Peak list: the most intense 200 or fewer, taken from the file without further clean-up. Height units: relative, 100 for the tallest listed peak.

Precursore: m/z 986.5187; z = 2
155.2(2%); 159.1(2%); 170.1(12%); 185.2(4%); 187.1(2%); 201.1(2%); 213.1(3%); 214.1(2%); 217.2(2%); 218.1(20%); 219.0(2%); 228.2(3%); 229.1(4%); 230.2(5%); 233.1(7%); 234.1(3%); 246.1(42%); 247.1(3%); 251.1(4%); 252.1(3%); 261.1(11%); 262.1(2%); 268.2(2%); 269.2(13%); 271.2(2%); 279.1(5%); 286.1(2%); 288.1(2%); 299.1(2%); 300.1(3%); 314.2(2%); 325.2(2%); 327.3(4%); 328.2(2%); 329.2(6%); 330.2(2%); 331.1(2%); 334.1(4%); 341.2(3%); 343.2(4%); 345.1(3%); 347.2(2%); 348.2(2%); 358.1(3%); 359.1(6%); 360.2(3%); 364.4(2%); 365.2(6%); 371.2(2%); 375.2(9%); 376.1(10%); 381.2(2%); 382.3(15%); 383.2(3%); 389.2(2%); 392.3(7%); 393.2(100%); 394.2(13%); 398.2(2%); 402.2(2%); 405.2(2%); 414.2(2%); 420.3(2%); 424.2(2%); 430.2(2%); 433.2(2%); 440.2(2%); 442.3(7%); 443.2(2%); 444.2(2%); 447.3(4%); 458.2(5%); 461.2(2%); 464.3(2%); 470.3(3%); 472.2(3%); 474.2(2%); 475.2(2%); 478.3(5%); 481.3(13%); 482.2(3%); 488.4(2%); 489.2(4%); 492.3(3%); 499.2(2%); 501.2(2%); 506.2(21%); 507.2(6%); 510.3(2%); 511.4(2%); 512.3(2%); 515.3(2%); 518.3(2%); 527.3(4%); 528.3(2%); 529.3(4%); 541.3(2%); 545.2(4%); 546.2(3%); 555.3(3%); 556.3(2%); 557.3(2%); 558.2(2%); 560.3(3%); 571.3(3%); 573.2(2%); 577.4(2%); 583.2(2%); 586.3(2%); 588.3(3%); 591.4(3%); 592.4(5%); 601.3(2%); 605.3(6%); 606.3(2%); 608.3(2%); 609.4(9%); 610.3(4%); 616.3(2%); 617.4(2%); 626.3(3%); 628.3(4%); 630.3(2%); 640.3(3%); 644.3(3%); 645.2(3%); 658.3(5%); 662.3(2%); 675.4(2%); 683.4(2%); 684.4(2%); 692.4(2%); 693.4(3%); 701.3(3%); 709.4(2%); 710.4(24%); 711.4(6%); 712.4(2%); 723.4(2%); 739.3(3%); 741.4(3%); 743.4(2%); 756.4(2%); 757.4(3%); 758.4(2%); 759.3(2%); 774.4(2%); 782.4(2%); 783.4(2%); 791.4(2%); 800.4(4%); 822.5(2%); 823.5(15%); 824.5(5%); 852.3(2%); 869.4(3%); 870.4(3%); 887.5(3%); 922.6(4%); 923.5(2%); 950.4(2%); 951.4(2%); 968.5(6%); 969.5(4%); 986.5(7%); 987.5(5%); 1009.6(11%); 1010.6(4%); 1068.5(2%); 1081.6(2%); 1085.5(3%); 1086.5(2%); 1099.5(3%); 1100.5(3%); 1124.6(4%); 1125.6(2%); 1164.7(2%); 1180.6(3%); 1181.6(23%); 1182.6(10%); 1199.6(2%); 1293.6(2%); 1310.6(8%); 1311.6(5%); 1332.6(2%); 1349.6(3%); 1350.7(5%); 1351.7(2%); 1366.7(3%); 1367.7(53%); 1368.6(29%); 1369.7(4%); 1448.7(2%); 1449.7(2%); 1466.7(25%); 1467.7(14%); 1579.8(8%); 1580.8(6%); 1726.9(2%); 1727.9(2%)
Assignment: NMFLVGEGDSVITQVLNK[+8.0142]
Match probability: 99%
Molecular formula: C80[13C]6H142N20[15N]2O28S; Explained intensity: 60%; Cleavages seen: 16 of 17; Neutral mass: 1971.023 Da
Peak identities:
y1: 155.2
a2: 218.1
b2-NH3: 229.1
b2: 246.1
y2-H2O: 251.1
y2: 269.2
b3-H2O: 375.2
b3-NH3: 376.1
y3: 382.3
y3 isotope: 383.2
b3: 393.2
b3 isotope: 394.2
y4-NH3: 464.3
a4: 478.3
y4: 481.3
y4 isotope: 482.2
b4-NH3: 489.2
b4: 506.2
b4 isotope: 507.2
a5: 577.4
b5-NH3: 588.3
y5-NH3: 592.4
b5: 605.3
b5 isotope: 606.3
y5: 609.4
y5 isotope: 610.3
b6-H2O: 644.3
b6-NH3: 645.2
y6-H2O: 692.4
y6-NH3: 693.4
y6: 710.4
y6 isotope: 711.4
y7: 823.5
y7 isotope: 824.5
y8: 922.6
y8 isotope: 923.5
y9: 1009.6
y9 isotope: 1010.6
y10: 1124.6
y10 isotope: 1125.6
y11: 1181.6
y11 isotope: 1182.6
y12: 1310.6
y12 isotope: 1311.6
y13-NH3: 1350.7
y13-NH3 isotope: 1351.7
y13: 1367.7
y13 isotope: 1368.6
y14-H2O: 1448.7
y14-H2O isotope: 1449.7
y14: 1466.7
y14 isotope: 1467.7
y15: 1579.8
y15 isotope: 1580.8
y16: 1726.9
y16 isotope: 1727.9

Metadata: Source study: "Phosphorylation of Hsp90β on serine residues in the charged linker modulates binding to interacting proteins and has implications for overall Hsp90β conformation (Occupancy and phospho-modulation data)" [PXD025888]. The analysed material came from Homo sapiens. Run on Orbitrap Fusion. Expect fragment mass errors of up to 0.5 m/z.